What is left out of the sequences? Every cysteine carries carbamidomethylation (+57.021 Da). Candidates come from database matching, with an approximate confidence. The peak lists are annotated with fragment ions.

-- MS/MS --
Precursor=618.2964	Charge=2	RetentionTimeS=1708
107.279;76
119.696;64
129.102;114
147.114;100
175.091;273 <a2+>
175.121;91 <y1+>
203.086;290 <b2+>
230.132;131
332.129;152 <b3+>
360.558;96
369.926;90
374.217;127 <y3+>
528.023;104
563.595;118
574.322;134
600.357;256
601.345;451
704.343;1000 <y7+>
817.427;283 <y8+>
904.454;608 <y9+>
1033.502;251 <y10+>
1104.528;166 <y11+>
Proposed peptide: MAESLSGGEAQR
Est. probability: 99%
Not ruled out: none
Molecular formula: C48H82N16O20S | Precursor mass error: +13.8 ppm | Share of listed intensity explained: 65% | Backbone bonds with an ion: 7 of 11 | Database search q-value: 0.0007 | Precursor neutral mass: 1234.578 Da

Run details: Proteins were cut into peptides with trypsin. The peptide ions were fragmented by HCD; the mass spectrometer was Orbitrap Fusion Lumos.